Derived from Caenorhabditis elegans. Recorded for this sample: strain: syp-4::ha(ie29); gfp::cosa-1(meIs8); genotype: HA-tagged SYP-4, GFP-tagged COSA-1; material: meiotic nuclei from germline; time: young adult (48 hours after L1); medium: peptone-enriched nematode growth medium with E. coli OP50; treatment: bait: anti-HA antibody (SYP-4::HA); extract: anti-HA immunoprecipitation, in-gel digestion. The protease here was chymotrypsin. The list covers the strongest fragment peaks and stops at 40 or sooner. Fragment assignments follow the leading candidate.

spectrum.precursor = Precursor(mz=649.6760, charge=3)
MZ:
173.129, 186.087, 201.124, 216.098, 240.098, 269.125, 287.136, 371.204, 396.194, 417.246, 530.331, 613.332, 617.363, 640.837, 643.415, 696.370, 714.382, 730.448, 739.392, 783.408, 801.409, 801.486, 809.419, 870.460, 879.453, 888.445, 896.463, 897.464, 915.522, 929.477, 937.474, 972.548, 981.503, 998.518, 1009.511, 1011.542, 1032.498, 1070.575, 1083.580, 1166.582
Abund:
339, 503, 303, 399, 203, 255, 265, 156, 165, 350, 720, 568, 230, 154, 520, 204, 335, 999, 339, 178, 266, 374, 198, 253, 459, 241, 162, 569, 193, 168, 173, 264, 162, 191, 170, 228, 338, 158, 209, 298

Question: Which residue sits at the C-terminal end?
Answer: L/I (leucine or isoleucine).

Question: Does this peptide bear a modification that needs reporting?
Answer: No, none to report.

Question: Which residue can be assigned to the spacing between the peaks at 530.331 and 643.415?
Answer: The observed gap, 113.084, agrees with the residue mass of leucine or isoleucine (L/I), 113.084.

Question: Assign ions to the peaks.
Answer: 417.246 y3+, 530.331 y4+, 643.415 y5+, 730.448 y6+, 801.486 y7+, 915.522 y8+, 972.548 y9+, 371.204 b3+, 613.332 b5+, 714.382 b6+, 801.409 b7+, 888.445 b8+, 1032.498 b10+, 696.370 b6-H2O+, 783.408 b7-H2O+, 173.129 internal SL-CO, 186.087 internal NA, 201.124 internal SL

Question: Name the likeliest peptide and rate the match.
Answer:
#1 VRDLETSSSGNASLIERL (near certain, 99%)